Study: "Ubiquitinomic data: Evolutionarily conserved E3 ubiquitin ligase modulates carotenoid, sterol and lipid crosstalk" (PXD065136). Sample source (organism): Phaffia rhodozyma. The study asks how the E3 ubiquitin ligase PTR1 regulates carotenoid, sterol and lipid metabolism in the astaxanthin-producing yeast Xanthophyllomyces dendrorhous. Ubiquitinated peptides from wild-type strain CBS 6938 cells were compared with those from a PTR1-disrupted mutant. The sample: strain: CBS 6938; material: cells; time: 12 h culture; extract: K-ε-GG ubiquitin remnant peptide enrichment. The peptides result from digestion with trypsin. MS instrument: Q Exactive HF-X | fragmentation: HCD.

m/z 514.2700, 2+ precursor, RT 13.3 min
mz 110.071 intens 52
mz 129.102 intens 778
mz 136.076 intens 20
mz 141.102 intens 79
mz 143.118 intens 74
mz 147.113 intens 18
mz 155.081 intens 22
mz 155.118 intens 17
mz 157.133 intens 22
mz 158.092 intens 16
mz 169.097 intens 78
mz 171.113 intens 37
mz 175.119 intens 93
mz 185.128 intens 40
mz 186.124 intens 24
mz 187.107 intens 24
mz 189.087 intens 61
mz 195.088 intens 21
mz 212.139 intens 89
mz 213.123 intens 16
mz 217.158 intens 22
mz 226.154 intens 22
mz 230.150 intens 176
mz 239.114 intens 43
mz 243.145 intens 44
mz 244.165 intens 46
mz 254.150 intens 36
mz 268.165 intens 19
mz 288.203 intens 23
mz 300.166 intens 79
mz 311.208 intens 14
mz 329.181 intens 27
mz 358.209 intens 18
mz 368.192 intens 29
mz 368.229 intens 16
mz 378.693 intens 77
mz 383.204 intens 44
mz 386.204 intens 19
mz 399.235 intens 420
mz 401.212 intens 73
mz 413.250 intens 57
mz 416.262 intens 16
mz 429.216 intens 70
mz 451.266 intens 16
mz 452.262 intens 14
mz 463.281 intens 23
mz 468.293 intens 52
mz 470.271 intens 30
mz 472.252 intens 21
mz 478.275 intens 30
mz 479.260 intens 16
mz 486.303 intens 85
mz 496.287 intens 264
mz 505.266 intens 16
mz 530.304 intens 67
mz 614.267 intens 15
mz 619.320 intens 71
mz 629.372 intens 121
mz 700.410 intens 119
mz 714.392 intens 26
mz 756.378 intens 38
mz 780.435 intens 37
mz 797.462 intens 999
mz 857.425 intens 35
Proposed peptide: AVTHFNNPK
Confidence: 90%
Modified residues: none
Formula: C46H70N14O13
Share of listed intensity explained: 28%
Bonds covered: 7 of 8
Source protein: pyridoxal 5'-phosphate synthase (glutamine hydrolyzing) (A0A0F7SIU1)
Precursor neutral mass: 1026.525 Da
Termini: one end was not made by the enzyme
Annotated peaks: imm. H (110.071); y1-H2O (129.102); a2 (143.118); y1 (147.113); b2 (171.113); y2-H2O (226.154); y2 (244.165); b3-H2O (254.150); y3 (358.209); y6²⁺ (378.693); y7²⁺ (429.216); y4 (472.252); precursor-H2O²⁺ (505.266); y5 (619.320); y6 (756.378); y7 (857.425)